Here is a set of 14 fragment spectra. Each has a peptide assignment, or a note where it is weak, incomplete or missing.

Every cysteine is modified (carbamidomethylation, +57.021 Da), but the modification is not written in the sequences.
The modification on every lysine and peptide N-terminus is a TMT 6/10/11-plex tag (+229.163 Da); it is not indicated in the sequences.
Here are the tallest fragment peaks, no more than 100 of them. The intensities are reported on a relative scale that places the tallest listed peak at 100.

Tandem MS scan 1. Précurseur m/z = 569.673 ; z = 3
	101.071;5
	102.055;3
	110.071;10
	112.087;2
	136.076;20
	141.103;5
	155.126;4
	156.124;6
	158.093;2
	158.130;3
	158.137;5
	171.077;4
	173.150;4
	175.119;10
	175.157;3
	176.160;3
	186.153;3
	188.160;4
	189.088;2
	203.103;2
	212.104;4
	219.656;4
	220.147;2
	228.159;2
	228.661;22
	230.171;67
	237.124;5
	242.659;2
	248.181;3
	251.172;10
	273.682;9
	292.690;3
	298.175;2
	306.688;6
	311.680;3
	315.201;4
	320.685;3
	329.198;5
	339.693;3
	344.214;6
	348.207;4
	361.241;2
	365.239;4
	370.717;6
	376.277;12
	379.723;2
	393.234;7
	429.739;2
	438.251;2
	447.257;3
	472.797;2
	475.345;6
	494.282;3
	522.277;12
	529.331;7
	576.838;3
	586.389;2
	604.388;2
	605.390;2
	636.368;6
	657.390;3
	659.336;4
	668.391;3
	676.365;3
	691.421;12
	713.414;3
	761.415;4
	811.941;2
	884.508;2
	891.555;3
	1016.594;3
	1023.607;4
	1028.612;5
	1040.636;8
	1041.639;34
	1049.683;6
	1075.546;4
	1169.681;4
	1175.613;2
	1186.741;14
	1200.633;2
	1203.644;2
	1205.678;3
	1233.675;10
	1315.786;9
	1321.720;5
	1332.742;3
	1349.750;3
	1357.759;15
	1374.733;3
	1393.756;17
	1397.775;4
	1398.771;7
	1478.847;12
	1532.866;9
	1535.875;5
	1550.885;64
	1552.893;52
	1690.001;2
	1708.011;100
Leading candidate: YEHKSEVK [probable]
PTMs: only the fixed ones
Matched intensity: 21%
From protein: Nucleolar protein 58 (NOP58, Q9Y2X3)
Fragment annotation: 102.055 [E immonium], 110.071 [H immonium], 136.076 [Y immonium], 230.171 [cleaved tag], 365.239 [a(1)+], 376.277 [y(1)+], 393.234 [b(1)+], 475.345 [y(2)+], 494.282 [a(2)+], 522.277 [b(2)+], 604.388 [y(3)+], 659.336 [b(3)+], 691.421 [y(4)+], 1016.594 [b(4)+]

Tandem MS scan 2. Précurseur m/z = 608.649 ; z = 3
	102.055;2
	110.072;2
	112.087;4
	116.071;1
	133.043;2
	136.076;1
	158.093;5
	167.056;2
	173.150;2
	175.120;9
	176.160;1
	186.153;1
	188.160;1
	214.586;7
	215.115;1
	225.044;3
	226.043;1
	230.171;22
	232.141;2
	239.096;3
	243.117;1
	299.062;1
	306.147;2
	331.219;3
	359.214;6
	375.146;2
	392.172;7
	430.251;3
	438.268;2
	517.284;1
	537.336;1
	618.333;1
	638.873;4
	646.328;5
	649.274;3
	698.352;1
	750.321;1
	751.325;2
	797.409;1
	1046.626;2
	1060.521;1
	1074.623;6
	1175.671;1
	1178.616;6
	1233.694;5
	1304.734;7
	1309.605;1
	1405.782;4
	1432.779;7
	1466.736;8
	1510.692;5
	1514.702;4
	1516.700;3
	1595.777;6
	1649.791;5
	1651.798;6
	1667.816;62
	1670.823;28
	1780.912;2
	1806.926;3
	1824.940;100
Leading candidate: EASEAKTGAECGR [secure]
PTMs: only the fixed ones
Matched intensity: 25%
From protein: Zinc finger protein 609 (ZNF609, O15014)
Fragment annotation: 102.055 [E immonium], 112.087 [R-NH3 immonium], 133.043 [C(cam) immonium], 158.093 [y(1)-NH3+], 175.120 [y(1)+], 215.115 [y(2)-NH3+], 230.171 [cleaved tag], 232.141 [y(2)+], 331.219 [a(1)+], 359.214 [b(1)+], 375.146 [y(3)-NH3+], 392.172 [y(3)+], 430.251 [b(2)+], 517.284 [b(3)+], 618.333 [a(4)+], 646.328 [b(4)+], 649.274 [y(6)+], 750.321 [y(7)+], 1046.626 [a(6)+], 1074.623 [b(6)+], 1175.671 [b(7)+], 1178.616 [y(9)+], 1432.779 [b(10)+]

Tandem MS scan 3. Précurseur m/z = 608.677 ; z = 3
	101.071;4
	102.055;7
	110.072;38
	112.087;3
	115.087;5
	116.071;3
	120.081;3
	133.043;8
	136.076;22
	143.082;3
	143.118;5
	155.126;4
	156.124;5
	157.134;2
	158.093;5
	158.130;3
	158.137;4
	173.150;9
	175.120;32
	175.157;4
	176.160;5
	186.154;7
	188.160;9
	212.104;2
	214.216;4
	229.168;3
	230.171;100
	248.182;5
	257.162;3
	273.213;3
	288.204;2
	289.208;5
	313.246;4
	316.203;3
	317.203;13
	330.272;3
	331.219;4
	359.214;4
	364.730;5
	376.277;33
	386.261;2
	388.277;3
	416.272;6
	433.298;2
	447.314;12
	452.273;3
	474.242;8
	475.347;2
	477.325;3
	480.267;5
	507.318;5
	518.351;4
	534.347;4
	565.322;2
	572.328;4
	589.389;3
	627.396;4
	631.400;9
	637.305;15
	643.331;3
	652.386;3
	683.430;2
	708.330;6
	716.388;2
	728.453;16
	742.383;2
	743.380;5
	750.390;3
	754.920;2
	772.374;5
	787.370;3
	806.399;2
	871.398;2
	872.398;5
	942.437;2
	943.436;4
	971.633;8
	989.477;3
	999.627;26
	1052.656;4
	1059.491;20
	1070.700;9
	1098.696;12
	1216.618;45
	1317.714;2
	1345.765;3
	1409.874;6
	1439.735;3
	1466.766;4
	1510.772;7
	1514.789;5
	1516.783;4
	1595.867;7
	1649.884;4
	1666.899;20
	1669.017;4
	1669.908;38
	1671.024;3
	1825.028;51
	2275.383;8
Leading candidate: SYYETSKMK [probable]
PTMs: only the fixed ones
Matched intensity: 25%
From protein: Melanoma-associated antigen D2 (MAGED2, Q9UNF1)
Fragment annotation: 102.055 [E immonium], 136.076 [Y immonium], 230.171 [cleaved tag], 289.208 [a(1)+], 317.203 [b(1)+], 376.277 [y(1)+], 452.273 [a(2)+], 480.267 [b(2)+], 507.318 [y(2)+], 643.331 [b(3)+], 772.374 [b(4)+], 942.437 [b(6)-H2O+], 1052.656 [y(5)+], 1317.714 [b(7)+]

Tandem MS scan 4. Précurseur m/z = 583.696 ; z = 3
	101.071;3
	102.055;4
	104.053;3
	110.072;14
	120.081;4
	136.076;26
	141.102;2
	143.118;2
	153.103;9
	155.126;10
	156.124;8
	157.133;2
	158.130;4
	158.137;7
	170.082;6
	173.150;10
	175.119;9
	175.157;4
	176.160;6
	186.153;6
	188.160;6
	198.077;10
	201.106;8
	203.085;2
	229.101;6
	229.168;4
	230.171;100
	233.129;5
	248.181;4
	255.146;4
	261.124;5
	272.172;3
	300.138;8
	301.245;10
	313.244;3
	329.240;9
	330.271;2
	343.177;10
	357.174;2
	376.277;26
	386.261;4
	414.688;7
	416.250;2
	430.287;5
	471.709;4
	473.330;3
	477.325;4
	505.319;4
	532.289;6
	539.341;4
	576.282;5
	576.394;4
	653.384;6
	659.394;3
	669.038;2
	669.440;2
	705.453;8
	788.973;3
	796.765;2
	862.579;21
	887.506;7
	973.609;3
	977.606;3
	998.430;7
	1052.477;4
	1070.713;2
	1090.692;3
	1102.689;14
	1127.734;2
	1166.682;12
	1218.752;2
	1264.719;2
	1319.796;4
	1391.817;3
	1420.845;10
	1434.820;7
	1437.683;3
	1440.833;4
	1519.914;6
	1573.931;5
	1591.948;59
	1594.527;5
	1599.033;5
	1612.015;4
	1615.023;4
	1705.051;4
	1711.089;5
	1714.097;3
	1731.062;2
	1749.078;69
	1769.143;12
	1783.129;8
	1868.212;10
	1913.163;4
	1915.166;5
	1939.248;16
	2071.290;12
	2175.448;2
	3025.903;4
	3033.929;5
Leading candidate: VTTQIDKEK [probable]
PTMs: only the fixed ones
Matched intensity: 35%
From protein: STE20-like serine/threonine-protein kinase (SLK, Q9H2G2)
Fragment annotation: 101.071 [Q immonium], 102.055 [E immonium], 230.171 [cleaved tag], 301.245 [a(1)+], 329.240 [b(1)+], 376.277 [y(1)+], 430.287 [b(2)+], 505.319 [y(2)+], 659.394 [b(4)+], 862.579 [y(3)+], 887.506 [b(6)+], 977.606 [y(4)+], 1090.692 [y(5)+], 1218.752 [y(6)+], 1319.796 [y(7)+], 1420.845 [y(8)+], 1749.078 [precursor+]

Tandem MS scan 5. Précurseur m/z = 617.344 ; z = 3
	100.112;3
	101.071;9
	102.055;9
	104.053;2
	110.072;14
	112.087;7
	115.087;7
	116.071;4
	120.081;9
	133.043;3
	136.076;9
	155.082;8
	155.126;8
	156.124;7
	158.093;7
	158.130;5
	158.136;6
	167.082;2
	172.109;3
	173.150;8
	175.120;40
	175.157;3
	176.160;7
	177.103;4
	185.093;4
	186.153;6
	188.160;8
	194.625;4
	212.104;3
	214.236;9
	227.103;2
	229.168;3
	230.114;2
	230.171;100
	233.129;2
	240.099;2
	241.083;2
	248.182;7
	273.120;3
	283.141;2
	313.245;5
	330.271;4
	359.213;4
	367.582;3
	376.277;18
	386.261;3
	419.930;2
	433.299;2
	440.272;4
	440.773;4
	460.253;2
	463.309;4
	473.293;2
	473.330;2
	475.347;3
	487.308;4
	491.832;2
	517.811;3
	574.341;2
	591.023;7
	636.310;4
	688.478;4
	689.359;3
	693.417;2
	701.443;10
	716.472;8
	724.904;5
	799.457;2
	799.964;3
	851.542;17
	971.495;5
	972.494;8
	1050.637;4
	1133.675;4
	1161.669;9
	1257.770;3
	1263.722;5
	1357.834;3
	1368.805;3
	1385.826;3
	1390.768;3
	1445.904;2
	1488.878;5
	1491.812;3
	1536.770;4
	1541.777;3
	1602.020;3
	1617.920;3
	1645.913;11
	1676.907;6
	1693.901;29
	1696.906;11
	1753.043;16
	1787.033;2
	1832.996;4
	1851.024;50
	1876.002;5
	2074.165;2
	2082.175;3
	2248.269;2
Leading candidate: EKYPGQTQGLDR [secure]
PTMs: only the fixed ones
Matched intensity: 37%
From protein: Spermatogenesis-associated protein 2 (SPATA2, Q9UM82)
Fragment annotation: 101.071 [Q immonium], 102.055 [E immonium], 112.087 [R-NH3 immonium], 136.076 [Y immonium], 158.093 [y(1)-NH3+], 175.120 [y(1)+], 230.171 [cleaved tag], 273.120 [y(2)-NH3+], 359.213 [b(1)+], 440.272 [b(3)++], 440.773 [b(3)++ 13C], 460.253 [y(4)+], 688.478 [a(2)+], 689.359 [y(6)+], 716.472 [b(2)+], 851.542 [a(3)+], 971.495 [y(9)+], 1133.675 [a(6)+], 1161.669 [b(6)+], 1390.768 [b(8)+], 1491.812 [y(11)+]

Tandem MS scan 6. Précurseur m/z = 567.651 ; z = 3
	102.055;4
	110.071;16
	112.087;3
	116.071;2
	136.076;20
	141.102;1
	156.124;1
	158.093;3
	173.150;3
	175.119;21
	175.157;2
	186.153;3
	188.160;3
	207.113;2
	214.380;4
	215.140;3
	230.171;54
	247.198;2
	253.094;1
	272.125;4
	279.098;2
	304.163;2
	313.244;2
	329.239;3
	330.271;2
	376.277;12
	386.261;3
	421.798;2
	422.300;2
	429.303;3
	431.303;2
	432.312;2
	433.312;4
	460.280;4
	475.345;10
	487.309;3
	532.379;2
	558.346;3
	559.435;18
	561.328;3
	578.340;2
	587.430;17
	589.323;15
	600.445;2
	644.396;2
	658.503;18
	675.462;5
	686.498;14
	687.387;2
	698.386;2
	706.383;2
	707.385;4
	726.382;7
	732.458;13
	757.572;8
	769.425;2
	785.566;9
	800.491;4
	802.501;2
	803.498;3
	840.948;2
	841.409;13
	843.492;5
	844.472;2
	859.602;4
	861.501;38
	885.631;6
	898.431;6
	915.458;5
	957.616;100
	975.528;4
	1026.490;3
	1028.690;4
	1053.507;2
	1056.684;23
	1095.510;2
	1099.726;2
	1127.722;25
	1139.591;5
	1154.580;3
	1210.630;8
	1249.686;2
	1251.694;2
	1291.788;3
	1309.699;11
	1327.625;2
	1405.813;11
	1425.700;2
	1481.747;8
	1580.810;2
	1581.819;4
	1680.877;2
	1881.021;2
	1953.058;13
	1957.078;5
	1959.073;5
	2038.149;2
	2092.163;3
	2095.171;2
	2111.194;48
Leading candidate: VMEHDGQSLVK [probable]
PTMs: only the fixed ones
Matched intensity: 21%
From protein: Protein ITPRID2 (ITPRID2, P28290)
Fragment annotation: 102.055 [E immonium], 110.071 [H immonium], 230.171 [cleaved tag], 329.239 [b(1)+], 376.277 [y(1)+], 460.280 [b(2)+], 475.345 [y(2)+], 561.328 [a(3)+], 589.323 [b(3)+], 675.462 [y(4)+], 698.386 [a(4)+], 726.382 [b(4)+], 841.409 [b(5)+], 898.431 [b(6)+], 1026.490 [b(7)+], 1095.510 [b(8)-H2O+]

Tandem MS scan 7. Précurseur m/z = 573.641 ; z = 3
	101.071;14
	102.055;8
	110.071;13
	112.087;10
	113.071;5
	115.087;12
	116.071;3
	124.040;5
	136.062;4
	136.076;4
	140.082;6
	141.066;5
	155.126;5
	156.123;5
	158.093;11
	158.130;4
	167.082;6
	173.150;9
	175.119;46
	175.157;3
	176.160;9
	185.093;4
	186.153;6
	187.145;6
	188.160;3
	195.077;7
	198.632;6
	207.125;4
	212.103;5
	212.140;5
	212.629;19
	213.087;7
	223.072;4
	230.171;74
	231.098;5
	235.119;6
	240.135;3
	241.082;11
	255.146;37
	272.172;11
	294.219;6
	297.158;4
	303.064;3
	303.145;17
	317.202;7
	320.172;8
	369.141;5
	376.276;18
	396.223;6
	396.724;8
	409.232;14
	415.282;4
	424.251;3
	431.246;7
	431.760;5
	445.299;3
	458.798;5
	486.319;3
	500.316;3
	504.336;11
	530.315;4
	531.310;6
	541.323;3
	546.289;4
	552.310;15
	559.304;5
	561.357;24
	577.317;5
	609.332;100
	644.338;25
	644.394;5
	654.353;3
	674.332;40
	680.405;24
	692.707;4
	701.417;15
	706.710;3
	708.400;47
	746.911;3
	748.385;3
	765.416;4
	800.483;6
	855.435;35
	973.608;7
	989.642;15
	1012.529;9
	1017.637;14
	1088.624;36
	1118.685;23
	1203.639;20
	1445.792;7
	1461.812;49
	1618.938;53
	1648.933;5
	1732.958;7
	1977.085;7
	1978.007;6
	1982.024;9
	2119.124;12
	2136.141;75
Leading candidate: SNVM[Oxidation]ALQQGIQER [probable]
PTMs: oxidation on M4
Matched intensity: 15%
From protein: Centrosomal protein of 290 kDa (CEP290, O15078)
Fragment annotation: 101.071 [Q immonium], 102.055 [E immonium], 112.087 [R-NH3 immonium], 158.093 [y(1)-NH3+], 175.119 [y(1)+], 230.171 [cleaved tag], 317.202 [b(1)+], 431.246 [b(2)+], 530.315 [b(3)+], 552.310 [precursor-CH4SO+++], 748.385 [b(5)+]

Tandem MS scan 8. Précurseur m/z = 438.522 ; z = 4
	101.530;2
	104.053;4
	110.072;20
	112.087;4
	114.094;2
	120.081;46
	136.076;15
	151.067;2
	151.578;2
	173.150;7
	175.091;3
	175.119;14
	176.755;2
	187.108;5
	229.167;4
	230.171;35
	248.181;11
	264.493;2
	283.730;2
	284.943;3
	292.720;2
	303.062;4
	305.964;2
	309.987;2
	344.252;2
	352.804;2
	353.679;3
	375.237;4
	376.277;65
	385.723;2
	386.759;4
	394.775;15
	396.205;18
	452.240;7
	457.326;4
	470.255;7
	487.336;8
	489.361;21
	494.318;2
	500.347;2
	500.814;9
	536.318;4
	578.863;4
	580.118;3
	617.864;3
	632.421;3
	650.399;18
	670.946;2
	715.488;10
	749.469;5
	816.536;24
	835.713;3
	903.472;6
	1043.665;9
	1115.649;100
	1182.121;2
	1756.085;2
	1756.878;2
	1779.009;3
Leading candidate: KQTPSDFLK [secure]
PTMs: only the fixed ones
Matched intensity: 54%
From protein: U6 snRNA-associated Sm-like protein LSm6 (LSM6, P62312)
Fragment annotation: 120.081 [F immonium], 230.171 [cleaved tag], 376.277 [y(1)+], 489.361 [y(2)+], 500.814 [b(5)++], 715.488 [b(2)+], 816.536 [b(3)+], 1115.649 [b(6)+]

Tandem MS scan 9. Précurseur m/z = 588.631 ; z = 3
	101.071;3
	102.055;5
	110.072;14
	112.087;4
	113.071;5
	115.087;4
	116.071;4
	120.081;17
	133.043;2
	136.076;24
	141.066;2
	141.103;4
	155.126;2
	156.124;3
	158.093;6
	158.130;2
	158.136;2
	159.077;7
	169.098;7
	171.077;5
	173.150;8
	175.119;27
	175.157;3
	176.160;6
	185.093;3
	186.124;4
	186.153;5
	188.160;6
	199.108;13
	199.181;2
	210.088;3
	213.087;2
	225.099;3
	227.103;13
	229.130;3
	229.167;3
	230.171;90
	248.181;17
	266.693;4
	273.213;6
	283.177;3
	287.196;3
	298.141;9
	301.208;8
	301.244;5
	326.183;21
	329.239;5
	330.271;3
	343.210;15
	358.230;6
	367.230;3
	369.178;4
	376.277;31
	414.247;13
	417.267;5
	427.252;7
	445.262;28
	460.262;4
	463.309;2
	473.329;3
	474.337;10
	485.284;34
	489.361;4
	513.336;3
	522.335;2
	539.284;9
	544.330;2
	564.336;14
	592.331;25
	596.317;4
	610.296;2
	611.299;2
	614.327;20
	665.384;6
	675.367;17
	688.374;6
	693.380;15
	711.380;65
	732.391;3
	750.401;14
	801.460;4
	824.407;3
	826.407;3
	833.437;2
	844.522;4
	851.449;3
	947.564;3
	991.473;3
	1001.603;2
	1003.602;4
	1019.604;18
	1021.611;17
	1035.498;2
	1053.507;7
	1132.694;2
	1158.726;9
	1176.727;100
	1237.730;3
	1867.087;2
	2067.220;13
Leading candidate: AGSFTGTSDPEAAPAR [secure]
PTMs: only the fixed ones
Matched intensity: 52%
From protein: Centrosomal protein of 170 kDa protein B (CEP170B, Q9Y4F5)
Fragment annotation: 102.055 [E immonium], 112.087 [R-NH3 immonium], 120.081 [F immonium], 158.093 [y(1)-NH3+], 175.119 [y(1)+], 229.130 [y(2)-NH3+], 230.171 [cleaved tag], 273.213 [a(1)+], 298.141 [int PEA], 301.208 [b(1)+], 326.183 [y(3)-NH3+], 343.210 [y(3)+], 358.230 [b(2)+], 369.178 [int PEAA], 414.247 [y(4)+], 417.267 [a(3)+], 427.252 [b(3)-H2O+], 445.262 [b(3)+], 485.284 [y(5)+], 564.336 [a(4)+], 592.331 [b(4)+], 596.317 [y(6)-H2O+], 614.327 [y(6)+], 665.384 [a(5)+], 675.367 [b(5)-H2O+], 693.380 [b(5)+], 711.380 [y(7)+], 732.391 [b(6)-H2O+], 750.401 [b(6)+], 826.407 [y(8)+], 833.437 [b(7)-H2O+], 851.449 [b(7)+], 1035.498 [b(9)-H2O+], 1053.507 [b(9)+]

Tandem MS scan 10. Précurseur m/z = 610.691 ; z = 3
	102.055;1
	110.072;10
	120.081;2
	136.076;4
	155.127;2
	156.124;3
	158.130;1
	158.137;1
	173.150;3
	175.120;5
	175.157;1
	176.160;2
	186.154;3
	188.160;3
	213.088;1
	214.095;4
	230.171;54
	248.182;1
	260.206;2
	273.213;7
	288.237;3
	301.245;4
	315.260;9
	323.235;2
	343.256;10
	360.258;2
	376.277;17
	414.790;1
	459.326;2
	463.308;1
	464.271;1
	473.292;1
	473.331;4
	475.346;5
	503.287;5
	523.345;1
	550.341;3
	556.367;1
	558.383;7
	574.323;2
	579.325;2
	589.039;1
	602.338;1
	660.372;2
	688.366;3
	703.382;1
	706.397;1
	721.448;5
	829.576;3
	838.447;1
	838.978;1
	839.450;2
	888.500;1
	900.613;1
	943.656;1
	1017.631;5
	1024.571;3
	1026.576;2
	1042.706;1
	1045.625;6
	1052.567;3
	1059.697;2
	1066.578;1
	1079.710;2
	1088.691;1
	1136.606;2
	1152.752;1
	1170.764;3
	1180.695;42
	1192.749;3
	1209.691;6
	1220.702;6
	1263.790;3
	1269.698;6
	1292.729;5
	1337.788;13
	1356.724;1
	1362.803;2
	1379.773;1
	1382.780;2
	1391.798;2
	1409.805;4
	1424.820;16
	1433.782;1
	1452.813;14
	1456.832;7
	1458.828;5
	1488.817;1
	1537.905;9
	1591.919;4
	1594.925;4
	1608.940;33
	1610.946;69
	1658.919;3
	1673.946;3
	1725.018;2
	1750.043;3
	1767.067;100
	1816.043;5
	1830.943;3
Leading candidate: ICANKYM[Oxidation]VK [probable]
PTMs: oxidation on M7
Matched intensity: 22%
Fragment annotation: 136.076 [Y immonium], 230.171 [cleaved tag], 315.260 [a(1)+], 343.256 [b(1)+], 376.277 [y(1)+], 475.346 [y(2)+], 503.287 [b(2)+], 558.383 [y(3)-CH4SO+], 574.323 [b(3)+], 660.372 [a(4)+], 688.366 [b(4)+], 721.448 [y(4)-CH4SO+], 1017.631 [a(5)+], 1045.625 [b(5)+], 1192.749 [y(6)-CH4SO+], 1263.790 [y(7)-CH4SO+]

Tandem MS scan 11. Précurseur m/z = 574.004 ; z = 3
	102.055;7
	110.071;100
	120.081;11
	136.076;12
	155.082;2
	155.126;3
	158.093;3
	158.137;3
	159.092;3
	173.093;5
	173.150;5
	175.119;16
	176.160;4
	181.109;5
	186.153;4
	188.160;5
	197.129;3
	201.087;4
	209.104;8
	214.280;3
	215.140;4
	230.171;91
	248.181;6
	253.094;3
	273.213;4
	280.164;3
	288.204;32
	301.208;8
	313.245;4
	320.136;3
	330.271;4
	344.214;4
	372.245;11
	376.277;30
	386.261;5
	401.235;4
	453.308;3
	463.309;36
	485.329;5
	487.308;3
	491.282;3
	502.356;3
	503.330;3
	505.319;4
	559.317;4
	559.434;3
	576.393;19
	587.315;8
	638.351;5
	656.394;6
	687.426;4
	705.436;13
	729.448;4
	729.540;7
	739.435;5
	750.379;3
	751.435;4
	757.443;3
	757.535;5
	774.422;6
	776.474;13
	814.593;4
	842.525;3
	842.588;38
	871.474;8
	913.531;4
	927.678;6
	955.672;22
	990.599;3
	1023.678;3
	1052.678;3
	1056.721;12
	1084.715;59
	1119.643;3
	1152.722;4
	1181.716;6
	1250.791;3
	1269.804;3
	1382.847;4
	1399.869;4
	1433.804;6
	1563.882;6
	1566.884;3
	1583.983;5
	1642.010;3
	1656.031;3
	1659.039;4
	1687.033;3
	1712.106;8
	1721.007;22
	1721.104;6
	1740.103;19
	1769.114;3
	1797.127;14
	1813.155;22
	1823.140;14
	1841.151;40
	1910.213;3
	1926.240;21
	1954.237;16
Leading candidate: KGLFFEHDLR [favoured]
Fragment annotation: 102.055 [E immonium], 110.071 [H immonium], 120.081 [F immonium], 158.093 [y(1)-NH3+], 175.119 [y(1)+], 230.171 [cleaved tag], 288.204 [y(2)+], 559.434 [a(1)+], 729.540 [a(3)+], 757.535 [b(3)+]

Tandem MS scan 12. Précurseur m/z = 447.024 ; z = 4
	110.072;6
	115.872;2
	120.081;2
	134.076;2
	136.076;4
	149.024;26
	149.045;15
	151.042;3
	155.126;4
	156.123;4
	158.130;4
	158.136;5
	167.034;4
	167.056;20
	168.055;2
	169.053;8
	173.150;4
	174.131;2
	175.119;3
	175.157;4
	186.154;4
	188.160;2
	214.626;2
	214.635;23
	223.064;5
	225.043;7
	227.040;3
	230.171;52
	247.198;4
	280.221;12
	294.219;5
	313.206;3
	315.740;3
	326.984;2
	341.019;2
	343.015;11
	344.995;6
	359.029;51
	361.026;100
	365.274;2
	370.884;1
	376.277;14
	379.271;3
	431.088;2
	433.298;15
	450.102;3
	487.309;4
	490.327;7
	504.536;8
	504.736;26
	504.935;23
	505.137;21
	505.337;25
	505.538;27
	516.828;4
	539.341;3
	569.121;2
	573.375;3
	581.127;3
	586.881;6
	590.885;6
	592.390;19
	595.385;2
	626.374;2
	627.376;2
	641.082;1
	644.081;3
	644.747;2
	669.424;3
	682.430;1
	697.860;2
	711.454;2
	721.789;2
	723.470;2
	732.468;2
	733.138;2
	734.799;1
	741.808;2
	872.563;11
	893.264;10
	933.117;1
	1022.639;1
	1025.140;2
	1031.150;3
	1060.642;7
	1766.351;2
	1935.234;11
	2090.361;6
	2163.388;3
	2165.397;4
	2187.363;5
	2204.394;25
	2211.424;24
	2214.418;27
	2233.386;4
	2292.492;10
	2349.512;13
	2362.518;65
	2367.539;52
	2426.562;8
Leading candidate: KIGDTSVSYK [probable]
PTMs: only the fixed ones
Matched intensity: 11%
From protein: Lamin-B1 (LMNB1, P20700)
Fragment annotation: 136.076 [Y immonium], 230.171 [cleaved tag], 294.219 [b(1)++], 376.277 [y(1)+], 379.271 [b(3)++], 487.309 [b(5)++], 539.341 [y(2)+], 626.374 [y(3)+], 872.563 [b(4)+], 1060.642 [b(6)+]

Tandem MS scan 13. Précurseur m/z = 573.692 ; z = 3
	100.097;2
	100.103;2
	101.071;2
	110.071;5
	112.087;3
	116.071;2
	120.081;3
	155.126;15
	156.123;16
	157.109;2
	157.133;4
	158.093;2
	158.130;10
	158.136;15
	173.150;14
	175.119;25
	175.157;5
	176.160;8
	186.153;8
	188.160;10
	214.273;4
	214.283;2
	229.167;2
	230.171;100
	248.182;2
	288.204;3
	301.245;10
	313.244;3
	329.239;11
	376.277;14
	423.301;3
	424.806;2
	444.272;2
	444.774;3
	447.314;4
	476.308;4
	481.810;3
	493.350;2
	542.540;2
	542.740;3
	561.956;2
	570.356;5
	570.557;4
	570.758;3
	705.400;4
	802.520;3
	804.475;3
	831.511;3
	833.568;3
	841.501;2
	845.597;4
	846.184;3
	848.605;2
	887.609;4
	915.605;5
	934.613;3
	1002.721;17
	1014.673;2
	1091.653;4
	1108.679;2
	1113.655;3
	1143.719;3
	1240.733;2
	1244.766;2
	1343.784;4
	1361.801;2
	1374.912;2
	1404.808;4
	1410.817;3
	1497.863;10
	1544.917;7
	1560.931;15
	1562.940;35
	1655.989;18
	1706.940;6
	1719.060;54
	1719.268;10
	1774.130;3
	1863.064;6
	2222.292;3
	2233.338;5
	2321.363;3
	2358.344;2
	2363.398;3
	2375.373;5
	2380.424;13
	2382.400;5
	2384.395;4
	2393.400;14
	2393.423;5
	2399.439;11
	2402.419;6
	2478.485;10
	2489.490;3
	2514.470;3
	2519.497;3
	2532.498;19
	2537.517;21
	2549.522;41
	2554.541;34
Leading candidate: SQKLVEEAK [probable]
PTMs: only the fixed ones
Matched intensity: 25%
From protein: GrpE protein homolog 1, mitochondrial (GRPEL1, Q9HAV7)
Fragment annotation: 101.071 [Q immonium], 230.171 [cleaved tag], 376.277 [y(1)+], 447.314 [y(2)+], 705.400 [y(4)+], 802.520 [b(3)+], 804.475 [y(5)+], 887.609 [a(4)+], 915.605 [b(4)+], 1014.673 [b(5)+], 1143.719 [b(6)+], 1343.784 [b(8)+], 1719.060 [precursor+]

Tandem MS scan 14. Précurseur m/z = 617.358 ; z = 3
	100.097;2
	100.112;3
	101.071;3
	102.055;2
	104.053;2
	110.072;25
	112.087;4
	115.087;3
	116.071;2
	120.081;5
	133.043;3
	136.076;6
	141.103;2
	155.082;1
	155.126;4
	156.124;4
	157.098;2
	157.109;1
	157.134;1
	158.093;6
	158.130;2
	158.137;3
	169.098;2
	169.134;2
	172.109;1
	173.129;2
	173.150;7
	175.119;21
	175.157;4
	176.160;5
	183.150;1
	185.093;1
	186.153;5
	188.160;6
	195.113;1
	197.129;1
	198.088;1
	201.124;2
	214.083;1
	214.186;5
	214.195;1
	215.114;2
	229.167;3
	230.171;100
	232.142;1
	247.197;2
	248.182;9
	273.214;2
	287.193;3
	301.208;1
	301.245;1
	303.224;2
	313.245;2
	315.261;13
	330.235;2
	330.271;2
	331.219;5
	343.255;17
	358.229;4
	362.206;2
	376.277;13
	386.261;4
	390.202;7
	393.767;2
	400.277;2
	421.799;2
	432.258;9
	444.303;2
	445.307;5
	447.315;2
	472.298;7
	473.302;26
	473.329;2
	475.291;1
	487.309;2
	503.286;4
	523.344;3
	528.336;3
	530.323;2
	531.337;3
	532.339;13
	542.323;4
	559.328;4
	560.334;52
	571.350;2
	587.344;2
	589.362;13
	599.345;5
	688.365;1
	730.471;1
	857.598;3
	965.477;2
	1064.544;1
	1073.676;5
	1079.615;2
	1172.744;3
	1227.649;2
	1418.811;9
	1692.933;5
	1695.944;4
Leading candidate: QAKVSTVMDTVGR [probable]
PTMs: only the fixed ones
Matched intensity: 32%
From protein: Complex I assembly factor ACAD9, mitochondrial (ACAD9, Q9H845)
Fragment annotation: 101.071 [Q immonium], 104.053 [M immonium], 112.087 [R-NH3 immonium], 157.109 [y(1)-H2O+], 158.093 [y(1)-NH3+], 175.119 [y(1)+], 215.114 [y(2)-NH3+], 230.171 [cleaved tag], 232.142 [y(2)+], 330.235 [a(1)+], 358.229 [b(1)+], 393.767 [b(3)++], 432.258 [y(4)+], 528.336 [b(6)-H2O++], 965.477 [y(9)+], 1064.544 [y(10)+], 1073.676 [b(6)+], 1172.744 [b(7)+], 1418.811 [b(9)+]

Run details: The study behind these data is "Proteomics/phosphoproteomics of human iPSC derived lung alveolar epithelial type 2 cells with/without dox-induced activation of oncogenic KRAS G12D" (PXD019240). The sample analysed here came from Homo sapiens. The peptides come from proteins digested with trypsin. The experiment used Q Exactive HF-X as its mass spectrometer. Multiply charged fragments may be listed at their singly charged m/z, since the data were charge-deconvoluted.